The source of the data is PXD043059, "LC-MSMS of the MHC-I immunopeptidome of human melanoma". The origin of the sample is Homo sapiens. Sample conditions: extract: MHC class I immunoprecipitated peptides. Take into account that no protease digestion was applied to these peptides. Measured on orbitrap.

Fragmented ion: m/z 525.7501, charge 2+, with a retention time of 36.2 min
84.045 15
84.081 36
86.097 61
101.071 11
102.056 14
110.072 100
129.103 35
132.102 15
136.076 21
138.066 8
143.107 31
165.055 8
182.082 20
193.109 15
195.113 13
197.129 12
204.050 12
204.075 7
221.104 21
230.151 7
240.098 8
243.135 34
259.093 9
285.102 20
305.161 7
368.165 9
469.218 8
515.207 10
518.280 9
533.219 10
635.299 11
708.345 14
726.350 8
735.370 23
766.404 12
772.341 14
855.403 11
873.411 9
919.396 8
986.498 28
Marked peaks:
mz,ion
132.10,y(1) +L
518.28,y(4) +KEE
766.40,y(6) +FT
285.10,b(2) +HM(ox)
533.22,b(4) +FT
919.40,b(7) +KEE
243.14,y(2)-H2O
221.10,b(2)-CH4SO
469.22,b(4)-CH4SO
515.21,b(4)-H2O
772.34,b(6)-H2O
855.40,b(7)-CH4SO
230.15,internal TK
259.09,internal EE
84.05,immonium E-H2O
84.08,immonium K-NH3
86.10,immonium L/I
102.06,immonium E
110.07,immonium H
Top candidate: HM(ox)FTKEEL
Match probability: 90%
Elemental formula: C46H71N11O15S | Theoretical neutral mass: 1049.4852 Da | Intensity explained: 57% | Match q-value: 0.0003 | Source protein: Proteasome subunit alpha type-5 (PSMA5, P28066) | Position in protein: 227-234 | Taxon: Homo sapiens | Precursor neutral mass: 1049.486 Da